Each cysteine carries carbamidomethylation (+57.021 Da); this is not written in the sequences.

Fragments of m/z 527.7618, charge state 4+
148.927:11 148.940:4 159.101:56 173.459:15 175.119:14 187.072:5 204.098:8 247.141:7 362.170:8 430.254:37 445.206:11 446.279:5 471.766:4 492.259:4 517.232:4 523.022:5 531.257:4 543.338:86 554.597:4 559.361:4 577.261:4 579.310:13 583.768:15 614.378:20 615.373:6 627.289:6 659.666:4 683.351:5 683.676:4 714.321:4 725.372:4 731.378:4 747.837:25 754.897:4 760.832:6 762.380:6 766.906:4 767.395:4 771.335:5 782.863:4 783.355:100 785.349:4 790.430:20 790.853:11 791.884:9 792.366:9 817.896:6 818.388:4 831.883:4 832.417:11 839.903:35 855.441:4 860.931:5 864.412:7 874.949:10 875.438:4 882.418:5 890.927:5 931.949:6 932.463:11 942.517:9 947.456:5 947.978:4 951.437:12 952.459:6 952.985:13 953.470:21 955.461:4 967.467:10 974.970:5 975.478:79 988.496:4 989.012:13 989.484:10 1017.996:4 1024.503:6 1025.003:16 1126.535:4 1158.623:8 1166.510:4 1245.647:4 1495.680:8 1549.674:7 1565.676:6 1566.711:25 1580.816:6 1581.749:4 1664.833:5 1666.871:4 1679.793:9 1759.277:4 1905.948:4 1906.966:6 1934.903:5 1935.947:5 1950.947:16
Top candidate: TQDSQHGIANGGPHPPPLER
Confidence: probable
Not ruled out: nothing close
Modified residues: none | Molecular formula: C89H138N30O30 | Calculated monoisotopic mass: 2107.0195 Da | Precursor error: -0.7 ppm | Species: Mus musculus | Residues whose order the peaks leave open: T1-Q2, S4-Q5, I8-A9, N10-G11, G12-E19
Fragment ions:
ion	m/z
z1	159.101
c19	1950.947
y1	175.119
y8	942.517
c3	362.170
c2	247.141
z18++	931.949
c7	771.335
c11	1126.535
c5	577.261
c6	714.321
c9	955.461
z9++	492.259
z15++	766.906

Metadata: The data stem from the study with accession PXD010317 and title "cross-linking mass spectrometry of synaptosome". The sample was prepared from Mus musculus. Conditions of this sample: run type: fraction series; strain: C57BL/6; material: cerebellum; extract: synaptosome fraction; treatment: DSSO cross-linking; fraction: SCX fraction 18. The sample was digested using trypsin. Fragmentation by ETD; spectra measured on LTQ Orbitrap Elite.